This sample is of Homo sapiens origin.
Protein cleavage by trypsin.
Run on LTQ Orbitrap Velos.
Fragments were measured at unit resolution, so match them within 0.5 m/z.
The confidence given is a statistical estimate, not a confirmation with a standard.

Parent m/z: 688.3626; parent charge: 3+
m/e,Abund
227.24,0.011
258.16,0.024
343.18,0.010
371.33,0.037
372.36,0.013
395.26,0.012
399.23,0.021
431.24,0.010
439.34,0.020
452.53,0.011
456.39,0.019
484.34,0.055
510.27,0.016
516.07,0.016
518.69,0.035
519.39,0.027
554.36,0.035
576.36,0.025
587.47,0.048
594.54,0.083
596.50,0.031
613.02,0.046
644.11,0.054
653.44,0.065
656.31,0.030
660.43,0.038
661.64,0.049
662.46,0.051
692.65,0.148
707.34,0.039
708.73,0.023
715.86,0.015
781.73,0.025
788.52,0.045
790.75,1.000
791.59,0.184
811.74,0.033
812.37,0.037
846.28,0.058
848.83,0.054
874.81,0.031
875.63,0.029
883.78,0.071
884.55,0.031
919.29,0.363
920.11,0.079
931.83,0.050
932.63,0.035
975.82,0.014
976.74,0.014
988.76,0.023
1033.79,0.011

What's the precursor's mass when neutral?
2062.066 Da, calculated as (m/z − 1.00728) × 3.

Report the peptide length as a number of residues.
19 amino acid residues.

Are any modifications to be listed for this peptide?
Yes (carbamidomethylation on E4).

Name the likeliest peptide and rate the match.
LLAE(cam)PVPGIKAEPDESNAR, probability 90%

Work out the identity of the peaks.
790.75 -> y15++; 919.29 -> y17++; 692.65 -> y13++; 484.34 -> b4; 644.11 -> y12++; 662.46 -> b6-H2O; 788.52 -> y7; 576.36 -> y5

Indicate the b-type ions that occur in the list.
b4.

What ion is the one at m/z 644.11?
Identity of m/z 644.11: y12++ - the last 12 residues (GIKAEPDESNAR), charge 2+.

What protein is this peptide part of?
Ubiquitin-conjugating enzyme E2 N (UBE2N, P61088), residues 15 to 33 (not unique: other genes encoding it, 1).

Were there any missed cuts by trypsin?
Yes, 1: after K10.